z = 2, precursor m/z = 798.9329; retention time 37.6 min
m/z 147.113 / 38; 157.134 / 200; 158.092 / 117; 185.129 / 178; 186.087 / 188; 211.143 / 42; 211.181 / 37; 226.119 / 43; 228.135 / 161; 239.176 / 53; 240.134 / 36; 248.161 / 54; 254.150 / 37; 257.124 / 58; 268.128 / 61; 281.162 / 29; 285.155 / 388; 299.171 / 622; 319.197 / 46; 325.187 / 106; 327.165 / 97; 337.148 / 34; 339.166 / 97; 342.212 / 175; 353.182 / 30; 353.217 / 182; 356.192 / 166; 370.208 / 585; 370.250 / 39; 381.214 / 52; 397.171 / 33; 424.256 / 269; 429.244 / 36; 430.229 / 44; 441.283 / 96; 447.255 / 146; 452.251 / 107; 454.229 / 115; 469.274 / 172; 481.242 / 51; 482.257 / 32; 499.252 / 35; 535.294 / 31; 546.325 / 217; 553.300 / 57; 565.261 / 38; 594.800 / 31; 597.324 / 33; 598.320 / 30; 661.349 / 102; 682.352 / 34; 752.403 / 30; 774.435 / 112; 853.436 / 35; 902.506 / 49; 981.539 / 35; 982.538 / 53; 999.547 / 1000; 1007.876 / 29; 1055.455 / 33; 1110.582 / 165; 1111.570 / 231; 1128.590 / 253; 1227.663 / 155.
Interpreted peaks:
| m/z | ion |
|---|---|
| 147.11 | y1 +K |
| 248.16 | y2 +T |
| 319.20 | y3 +A |
| 447.26 | y4 +Q |
| 546.33 | y5 +V |
| 661.35 | y6 +D |
| 774.44 | y7 +L |
| 999.55 | y9 +PQ |
| 1128.59 | y10 +Q(+0.98) |
| 1227.66 | y11 +V |
| 185.13 | b2 +AL |
| 299.17 | b3 +N |
| 370.21 | b4 +A |
| 469.27 | b5 +V |
| 598.32 | b6 +Q(+0.98) |
| 429.24 | y4-H2O |
| 430.23 | y4-NH3 |
| 981.54 | y9-H2O |
| 1110.58 | y10-H2O |
| 1111.57 | y10-NH3 |
| 281.16 | b3-H2O |
| 353.18 | b4-NH3 |
| 452.25 | b5-NH3 |
| 157.13 | a2 |
| 342.21 | a4 |
| 441.28 | a5 |
| 158.09 | internal-NA-CO |
| 186.09 | internal-NA |
| 226.12 | internal-PQ |
| 228.14 | internal-LN |
| 285.16 | internal-NAV |
| 454.23 | internal-VQ(+0.98)PQ |
| 553.30 | internal-PQLDV |
Proposed sequence: ALNAVQ(+0.98)PQLDVQATK
How sure: high
Formula: C69H117N19O24; Intensity explained: 76%; Bond coverage: 12 of 14; Observed mass: 1595.851 Da; Residues whose order the peaks leave open: A1-L2, P7-Q8

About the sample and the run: The sample analysed here came from Homo sapiens. The peptides result from digestion with trypsin. Ions fragmented via HCD.